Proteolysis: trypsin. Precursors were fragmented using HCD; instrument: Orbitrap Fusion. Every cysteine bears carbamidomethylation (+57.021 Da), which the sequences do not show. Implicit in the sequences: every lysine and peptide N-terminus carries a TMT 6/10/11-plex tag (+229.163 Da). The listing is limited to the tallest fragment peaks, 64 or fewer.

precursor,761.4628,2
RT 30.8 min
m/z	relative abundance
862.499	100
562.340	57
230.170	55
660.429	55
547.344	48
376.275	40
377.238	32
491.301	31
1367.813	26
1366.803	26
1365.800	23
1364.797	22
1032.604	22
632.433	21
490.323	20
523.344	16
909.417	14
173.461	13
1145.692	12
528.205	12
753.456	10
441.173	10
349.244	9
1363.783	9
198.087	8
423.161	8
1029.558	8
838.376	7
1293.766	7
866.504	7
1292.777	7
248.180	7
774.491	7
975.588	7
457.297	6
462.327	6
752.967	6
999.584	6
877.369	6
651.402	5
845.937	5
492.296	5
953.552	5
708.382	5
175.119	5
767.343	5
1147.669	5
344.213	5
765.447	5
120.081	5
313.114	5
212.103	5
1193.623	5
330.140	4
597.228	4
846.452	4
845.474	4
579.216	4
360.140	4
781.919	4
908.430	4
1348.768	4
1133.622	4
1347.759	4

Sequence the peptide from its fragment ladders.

At charge 2+, a precursor m/z of 761.4628 gives a neutral mass of 1520.911 Da.

Reading from the C-terminal end, the y series starts at water plus a proton (19.018):
y1 376.275: +357.257 = K(+229.16)
y2 523.344: +147.069 = F
y3 651.402: +128.058 = Q
y4 765.447: +114.045 = N
y5 862.499: +97.052 = P
y6 975.588: +113.089 = L/I
y7 1032.604: +57.016 = G
y8 1145.692: +113.088 = L/I
MH+ exceeds the last y ion by 376.23, corresponding to F with the terminal +229.16

b series | from N-terminus | start H+ (1.007):
b1 377.238: +376.231 = F with the terminal +229.16
b2 490.323: +113.085 = L/I
b3 547.344: +57.021 = G
b4 660.429: +113.085 = L/I
b(n) 999.584: +339.155 = a gap, left open
From the final b ion to the full peptide (MH+, water subtracted): 504.32 = maybe F + K(+229.16); order not shown

The spectrum matches FIGIPNQFK, whose calculated mass is 1520.912 Da. Caveat: nothing in these steps tells L from I.

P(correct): 99%
What each peak is: 376.275 (y(1) +K), 523.344 (y(2) +F), 651.402 (y(3) +Q), 765.447 (y(4) +N), 862.499 (y(5) +P), 975.588 (y(6) +I), 1032.604 (y(7) +G), 1145.692 (y(8) +I), 377.238 (b(1) +F), 490.323 (b(2) +I), 547.344 (b(3) +G), 660.429 (b(4) +I), 999.584 (b(7) +PNQ), 845.474 (y(5)-17), 349.244 (a(1)), 462.327 (a(2)), 632.433 (a(4)), 212.103 (PN internal), 120.081 (F immonium), 230.170 (intact tag)